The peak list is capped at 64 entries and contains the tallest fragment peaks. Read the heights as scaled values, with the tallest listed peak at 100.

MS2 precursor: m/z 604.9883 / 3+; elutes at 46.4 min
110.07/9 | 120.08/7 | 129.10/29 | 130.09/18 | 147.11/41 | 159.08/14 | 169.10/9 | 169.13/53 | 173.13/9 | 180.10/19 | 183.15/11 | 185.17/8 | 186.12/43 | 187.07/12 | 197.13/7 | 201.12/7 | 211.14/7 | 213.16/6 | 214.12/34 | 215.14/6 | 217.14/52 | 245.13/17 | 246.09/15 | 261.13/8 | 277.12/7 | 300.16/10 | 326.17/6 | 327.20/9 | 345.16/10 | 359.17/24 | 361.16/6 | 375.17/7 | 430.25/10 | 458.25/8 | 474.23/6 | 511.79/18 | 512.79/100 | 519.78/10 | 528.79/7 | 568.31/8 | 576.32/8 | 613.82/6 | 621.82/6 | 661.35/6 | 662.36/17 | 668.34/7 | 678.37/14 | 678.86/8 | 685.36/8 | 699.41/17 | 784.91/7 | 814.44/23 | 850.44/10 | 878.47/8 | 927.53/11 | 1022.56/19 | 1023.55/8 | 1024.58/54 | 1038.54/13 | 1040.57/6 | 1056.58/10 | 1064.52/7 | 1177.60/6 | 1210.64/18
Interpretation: unassigned

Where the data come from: Species listed for the study: Homo sapiens and Mus musculus. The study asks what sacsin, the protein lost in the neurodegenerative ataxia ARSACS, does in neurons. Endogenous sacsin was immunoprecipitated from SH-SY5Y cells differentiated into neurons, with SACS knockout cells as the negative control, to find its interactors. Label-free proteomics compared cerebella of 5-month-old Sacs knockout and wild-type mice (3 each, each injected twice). Sample details: strain: C57BL/6; material: cerebellum; genotype: wild type; extract: whole tissue lysate (8 M urea); method: Orbitrap Exploris 480. Digested with trypsin. Tandem mass spectra were obtained by HCD.